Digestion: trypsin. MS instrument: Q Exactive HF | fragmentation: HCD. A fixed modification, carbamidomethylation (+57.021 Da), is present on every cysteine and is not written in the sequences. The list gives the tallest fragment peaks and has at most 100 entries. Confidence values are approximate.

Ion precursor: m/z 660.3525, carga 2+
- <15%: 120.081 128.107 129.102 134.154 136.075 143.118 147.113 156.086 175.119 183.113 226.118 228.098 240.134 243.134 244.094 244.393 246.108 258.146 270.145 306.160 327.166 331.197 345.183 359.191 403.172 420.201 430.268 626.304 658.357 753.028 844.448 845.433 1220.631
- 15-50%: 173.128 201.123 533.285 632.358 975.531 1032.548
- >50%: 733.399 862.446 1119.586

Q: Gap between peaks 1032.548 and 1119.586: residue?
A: For a gap of 87.038, the match is serine (S), with residue mass 87.032.

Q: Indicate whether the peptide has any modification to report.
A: None.

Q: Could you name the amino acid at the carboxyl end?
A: R = arginine.

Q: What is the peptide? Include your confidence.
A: VTSGIETVLNMR
ID confidence: confident

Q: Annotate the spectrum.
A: y1 (175.119), y2 (306.160), y3 (420.201), y4 (533.285), y5 (632.358), y6 (733.399), y7 (862.446), y8 (975.531), y9 (1032.548), y10 (1119.586), y11 (1220.631), b2 (201.123), b4 (345.183), y3-NH3 (403.172), y7-H2O (844.448), y7-NH3 (845.433), b2-H2O (183.113), b3-H2O (270.145), b4-H2O (327.166), a2 (173.128), int TSG-H2O (228.098), int SGI-H2O (240.134), int IE (243.134), int TSG (246.108), int SGI (258.146), int TSGI (359.191)

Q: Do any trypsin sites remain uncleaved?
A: No missed sites.

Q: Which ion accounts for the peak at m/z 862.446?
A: m/z 862.446: y7, the last 7 residues (ETVLNMR), charge 1+.

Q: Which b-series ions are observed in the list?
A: b2 and b4.

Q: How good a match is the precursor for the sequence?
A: Calculated m/z: 660.3530; error: -0.8 ppm.